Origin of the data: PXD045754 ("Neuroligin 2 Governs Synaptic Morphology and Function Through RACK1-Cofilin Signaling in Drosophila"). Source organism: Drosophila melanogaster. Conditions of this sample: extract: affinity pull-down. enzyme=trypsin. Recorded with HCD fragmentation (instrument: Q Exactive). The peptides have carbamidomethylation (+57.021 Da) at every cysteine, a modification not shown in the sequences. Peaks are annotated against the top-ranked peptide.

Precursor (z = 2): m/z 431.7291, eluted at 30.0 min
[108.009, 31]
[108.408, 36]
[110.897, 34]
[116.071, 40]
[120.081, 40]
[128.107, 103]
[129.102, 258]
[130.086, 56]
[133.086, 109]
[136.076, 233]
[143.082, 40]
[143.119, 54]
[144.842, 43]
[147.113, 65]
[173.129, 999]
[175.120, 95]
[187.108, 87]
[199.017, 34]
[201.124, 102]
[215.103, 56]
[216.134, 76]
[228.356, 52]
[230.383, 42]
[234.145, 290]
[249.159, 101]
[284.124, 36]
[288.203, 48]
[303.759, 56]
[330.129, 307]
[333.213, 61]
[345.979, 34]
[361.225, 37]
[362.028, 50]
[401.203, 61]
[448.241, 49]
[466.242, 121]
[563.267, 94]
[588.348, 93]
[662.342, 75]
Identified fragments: 147.113 -> y_1 +K, 234.145 -> y_2 +S, 333.213 -> y_3 +V, 448.241 -> y_4 +D, 563.267 -> y_5 +D, 662.342 -> y_6 +V, 201.124 -> b_2 +SI, 129.102 -> y_1-H2O, 130.086 -> y_1-NH3, 216.134 -> y_2-H2O, 173.129 -> a_2, 187.108 -> internal VS, 215.103 -> internal VD, 330.129 -> internal VDD
Peptide: SIVDDVSK, very high
Modified residues: none | Molecular formula: C36H63N9O15 | Theoretical neutral mass: 861.4444 Da | Precursor mass error: -0.8 ppm | Share of listed intensity explained: 61%